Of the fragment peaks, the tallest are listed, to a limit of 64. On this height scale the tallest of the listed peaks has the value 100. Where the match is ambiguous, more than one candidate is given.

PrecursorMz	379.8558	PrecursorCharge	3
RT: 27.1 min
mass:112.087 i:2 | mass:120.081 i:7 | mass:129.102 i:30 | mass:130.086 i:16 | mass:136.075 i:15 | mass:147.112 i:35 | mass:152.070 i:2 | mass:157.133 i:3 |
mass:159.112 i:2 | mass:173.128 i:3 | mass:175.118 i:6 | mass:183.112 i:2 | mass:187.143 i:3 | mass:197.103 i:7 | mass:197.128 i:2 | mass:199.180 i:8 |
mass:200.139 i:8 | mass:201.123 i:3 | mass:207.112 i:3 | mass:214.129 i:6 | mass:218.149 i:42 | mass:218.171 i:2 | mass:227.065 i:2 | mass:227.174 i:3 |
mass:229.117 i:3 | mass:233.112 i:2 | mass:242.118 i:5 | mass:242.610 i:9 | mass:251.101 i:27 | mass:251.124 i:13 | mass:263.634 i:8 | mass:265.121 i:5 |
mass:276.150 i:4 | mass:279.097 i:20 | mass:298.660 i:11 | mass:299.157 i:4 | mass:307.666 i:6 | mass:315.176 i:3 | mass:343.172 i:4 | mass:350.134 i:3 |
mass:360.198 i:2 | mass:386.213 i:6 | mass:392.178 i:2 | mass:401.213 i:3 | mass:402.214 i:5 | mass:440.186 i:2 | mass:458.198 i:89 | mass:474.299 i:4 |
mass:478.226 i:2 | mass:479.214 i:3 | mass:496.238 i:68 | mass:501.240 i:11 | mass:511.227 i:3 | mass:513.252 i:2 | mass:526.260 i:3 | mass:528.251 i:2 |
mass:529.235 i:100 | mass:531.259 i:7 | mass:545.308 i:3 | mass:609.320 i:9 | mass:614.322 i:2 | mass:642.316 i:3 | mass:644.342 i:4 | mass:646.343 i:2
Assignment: GREDAIDYAK (confidence 99%)
Formula: C48H76N14O18
Mass error: -0.6 ppm
Explained intensity: 77%
Cleavages seen: 7 of 9
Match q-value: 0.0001
Precursor neutral mass: 1136.546 Da
Order not shown by the fragments: G1-R2, D7-Y8
Fragment annotation: 147.11 [y1], 218.15 [y2], 496.24 [y4], 609.32 [y5], 214.13 [b2], 343.17 [b3], 458.20 [b4], 529.24 [b5], 265.12 [b5 2+], 642.32 [b6], 129.10 [y1-H2O], 130.09 [y1-NH3], 200.14 [y2-H2O], 201.12 [y2-NH3], 478.23 [y4-H2O], 479.21 [y4-NH3], 197.10 [b2-NH3], 440.19 [b4-H2O], 511.23 [b5-H2O], 315.18 [a3], 501.24 [a5], 614.32 [a6], 229.12 [int ID], 251.10 [int DY-CO], 279.10 [int DY], 350.13 [int DYA], 392.18 [int IDY], 112.09 [imm R-NH3], 136.08 [imm Y]

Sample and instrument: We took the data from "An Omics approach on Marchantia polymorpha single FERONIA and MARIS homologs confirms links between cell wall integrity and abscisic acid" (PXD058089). Sample organism: Marchantia polymorpha. Recorded for this sample: run type: fraction series; material: thallus with rhizoids; pooled conditions: Tak-1, Tak-2, Mpfer-1, Mpmri-1; extract: strong cation exchange fractionation; fraction: SCX fraction 7. Protease: trypsin. The peptide ions were fragmented by HCD; the mass spectrometer was Q Exactive Plus.